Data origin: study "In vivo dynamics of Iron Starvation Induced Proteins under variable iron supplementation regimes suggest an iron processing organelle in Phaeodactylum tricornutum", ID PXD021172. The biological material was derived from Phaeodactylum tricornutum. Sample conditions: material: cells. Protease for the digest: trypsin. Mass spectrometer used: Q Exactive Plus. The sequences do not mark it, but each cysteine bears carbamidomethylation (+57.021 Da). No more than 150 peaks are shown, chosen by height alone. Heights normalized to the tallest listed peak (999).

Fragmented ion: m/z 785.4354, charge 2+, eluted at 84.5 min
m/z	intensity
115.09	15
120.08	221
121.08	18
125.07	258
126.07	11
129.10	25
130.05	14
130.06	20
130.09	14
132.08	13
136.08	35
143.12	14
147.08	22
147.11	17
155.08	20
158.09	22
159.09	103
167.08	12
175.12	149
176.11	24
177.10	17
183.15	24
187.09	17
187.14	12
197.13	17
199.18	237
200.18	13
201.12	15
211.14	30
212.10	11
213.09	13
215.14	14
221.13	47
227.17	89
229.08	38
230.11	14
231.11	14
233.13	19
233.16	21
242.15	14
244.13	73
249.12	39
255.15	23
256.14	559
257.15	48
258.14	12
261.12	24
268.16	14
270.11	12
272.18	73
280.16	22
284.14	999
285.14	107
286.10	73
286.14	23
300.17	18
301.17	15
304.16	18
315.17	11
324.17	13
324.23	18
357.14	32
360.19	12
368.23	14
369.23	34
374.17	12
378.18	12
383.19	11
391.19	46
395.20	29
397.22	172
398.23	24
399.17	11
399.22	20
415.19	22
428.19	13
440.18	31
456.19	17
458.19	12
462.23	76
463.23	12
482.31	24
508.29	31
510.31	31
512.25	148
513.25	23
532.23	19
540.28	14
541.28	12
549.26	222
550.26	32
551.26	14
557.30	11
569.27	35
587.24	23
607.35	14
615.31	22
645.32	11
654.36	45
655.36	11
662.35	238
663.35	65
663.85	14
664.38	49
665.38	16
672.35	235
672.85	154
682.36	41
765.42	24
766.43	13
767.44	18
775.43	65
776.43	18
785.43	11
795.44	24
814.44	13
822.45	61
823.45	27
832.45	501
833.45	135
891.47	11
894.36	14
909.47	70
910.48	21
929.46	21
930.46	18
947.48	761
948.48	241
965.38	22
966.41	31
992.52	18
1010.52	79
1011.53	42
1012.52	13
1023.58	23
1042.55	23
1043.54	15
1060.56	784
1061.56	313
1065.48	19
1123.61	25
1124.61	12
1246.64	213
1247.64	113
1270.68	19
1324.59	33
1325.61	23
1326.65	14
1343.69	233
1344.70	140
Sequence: LLPWIDGLLSASER
How sure: almost certain
Not ruled out: none found
PTMs: none
Elemental formula: C72H116N18O21
Theoretical neutral mass: 1568.8562 Da
Error: +0.0 ppm
Backbone bonds with an ion: 12 of 13
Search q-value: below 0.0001
Protein match: fructose-bisphosphate aldolase (FbaC2, Q84X64)
Position in protein: 171-184
Protein's organism: Phaeodactylum tricornutum
Observed mass: 1568.856 Da
What each peak is: 158.09 -> y1-NH3+, 159.09 -> W immonium, 175.12 -> y1+, 183.15 -> int. LP-CO, 199.18 -> a2+, 200.18 -> a2+ M+1, 201.12 -> int. LS, 211.14 -> int. LP, 227.17 -> b2+, 256.14 -> int. PW-CO, 257.15 -> int. PW-CO M+1, 272.18 -> int. WI-CO, 284.14 -> int. PW, 285.14 -> int. PW M+1, 286.14 -> int. IDG, 300.17 -> int. WI, 304.16 -> y2+, 324.23 -> b3+, 374.17 -> y3-NH3+, 391.19 -> y3+, 397.22 -> int. LPW, 398.23 -> int. LPW M+1, 399.22 -> int. IDGL, 415.19 -> int. WID, 462.23 -> y4+, 482.31 -> a4+, 510.31 -> b4+, 512.25 -> int. PWID, 513.25 -> int. PWID M+1, 532.23 -> y5-NH3+, 549.26 -> y5+, 550.26 -> y5+ M+1, 569.27 -> int. PWIDG, 615.31 -> y11-NH3++, 645.32 -> y6-NH3+, 662.35 -> y6+, 663.35 -> y6+ M+1, 672.35 -> y12++, 672.85 -> y12++ M+1, 682.36 -> int. PWIDGL, 775.43 -> y7+, 776.43 -> y7+ M+1, 795.44 -> b7+, 814.44 -> y8-H2O+, 832.45 -> y8+, 833.45 -> y8+ M+1, 929.46 -> y9-H2O+, 930.46 -> y9-H2O+ M+1, 947.48 -> y9+, 948.48 -> y9+ M+1, 1042.55 -> y10-H2O+, 1043.54 -> y10-NH3+, 1060.56 -> y10+, 1061.56 -> y10+ M+1, 1246.64 -> y11+, 1247.64 -> y11+ M+1, 1343.69 -> y12+, 1344.70 -> y12+ M+1
Apparently also in the isolation window: FTFDSDLGTVFITSGTGVIGYR/3 at m/z 785.06, with 249.12 -> b2+, 395.20 -> y3+, 508.29 -> y4+, 607.35 -> y5+, 664.38 -> y6+, 765.42 -> y7+, 822.45 -> y8+, 909.47 -> y9+, 1010.52 -> y10+, 1123.61 -> y11+, 1270.68 -> y12+